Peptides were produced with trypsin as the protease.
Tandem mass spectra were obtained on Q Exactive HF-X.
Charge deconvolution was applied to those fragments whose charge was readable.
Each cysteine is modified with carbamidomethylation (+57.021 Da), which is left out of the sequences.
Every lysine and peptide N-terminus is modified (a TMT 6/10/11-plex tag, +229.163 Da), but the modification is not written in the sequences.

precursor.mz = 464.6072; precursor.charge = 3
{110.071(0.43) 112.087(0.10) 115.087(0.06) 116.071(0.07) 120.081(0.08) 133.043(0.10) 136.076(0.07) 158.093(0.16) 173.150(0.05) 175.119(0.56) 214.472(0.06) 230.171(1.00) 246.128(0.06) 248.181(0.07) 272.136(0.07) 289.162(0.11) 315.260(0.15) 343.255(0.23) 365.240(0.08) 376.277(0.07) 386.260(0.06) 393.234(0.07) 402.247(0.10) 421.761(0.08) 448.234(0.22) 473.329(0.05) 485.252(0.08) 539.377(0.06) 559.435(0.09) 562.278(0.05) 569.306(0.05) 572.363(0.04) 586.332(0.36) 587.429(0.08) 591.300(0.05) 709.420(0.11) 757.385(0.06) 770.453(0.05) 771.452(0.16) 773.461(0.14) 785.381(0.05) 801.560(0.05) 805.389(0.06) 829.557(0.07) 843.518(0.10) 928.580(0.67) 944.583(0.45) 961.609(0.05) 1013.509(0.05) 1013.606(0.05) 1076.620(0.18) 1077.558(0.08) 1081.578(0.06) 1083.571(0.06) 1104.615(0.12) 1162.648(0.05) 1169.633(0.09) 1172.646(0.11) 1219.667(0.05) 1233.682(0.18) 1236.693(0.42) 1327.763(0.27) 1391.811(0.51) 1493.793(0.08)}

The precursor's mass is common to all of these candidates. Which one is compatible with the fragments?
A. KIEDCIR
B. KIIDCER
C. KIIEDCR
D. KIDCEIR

Best fit: A
Looking at matched b and y ions, we get 7 for A, 3 for B, 3 for C and 4 for D.

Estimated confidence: highly likely, 95%
Ions assigned: imm(R-NH3) 112.09, imm(C(cam)) 133.04, y1-NH3 158.09, y1 175.12, whole tag 230.17, y3 448.23, a1 559.44, b1 587.43, a3 801.56, y6 805.39, b3 829.56, b4 944.58, a5 1076.62, b5 1104.62, prec 1391.81